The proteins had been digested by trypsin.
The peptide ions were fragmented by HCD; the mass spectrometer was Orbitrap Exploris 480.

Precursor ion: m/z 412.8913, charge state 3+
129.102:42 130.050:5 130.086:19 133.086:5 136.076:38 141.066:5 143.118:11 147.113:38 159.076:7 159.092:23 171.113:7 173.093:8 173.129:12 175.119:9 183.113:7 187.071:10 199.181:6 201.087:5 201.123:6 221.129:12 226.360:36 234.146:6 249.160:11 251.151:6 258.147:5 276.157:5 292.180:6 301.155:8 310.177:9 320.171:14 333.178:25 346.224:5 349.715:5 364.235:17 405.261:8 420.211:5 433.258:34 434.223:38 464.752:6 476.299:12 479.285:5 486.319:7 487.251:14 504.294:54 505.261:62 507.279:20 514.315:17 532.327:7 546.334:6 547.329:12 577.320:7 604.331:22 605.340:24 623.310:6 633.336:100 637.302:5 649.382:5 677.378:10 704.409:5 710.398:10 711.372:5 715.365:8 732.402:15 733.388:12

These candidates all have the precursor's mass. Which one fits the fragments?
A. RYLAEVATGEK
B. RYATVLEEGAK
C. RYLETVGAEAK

A, sequence RYLAEVATGEK. The b and y ions that match come to 11 for A, 3 for B and 3 for C.

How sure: 99%
Peak assignments: 147.11 y1; 276.16 y2; 333.18 y3; 434.22 y4; 505.26 y5; 604.33 y6; 320.17 b2; 433.26 b3; 504.29 b4; 633.34 b5; 732.40 b6; 129.10 y1-H2O; 130.09 y1-NH3; 258.15 y2-H2O; 487.25 y5-H2O; 292.18 a2; 405.26 a3; 476.30 a4; 605.34 a5; 704.41 a6; 141.07 TG-H2O internal; 143.12 VA-CO internal; 159.08 TG internal; 171.11 VA internal; 173.09 AT internal; 187.07 GE internal; 201.09 AE internal; 136.08 Y immonium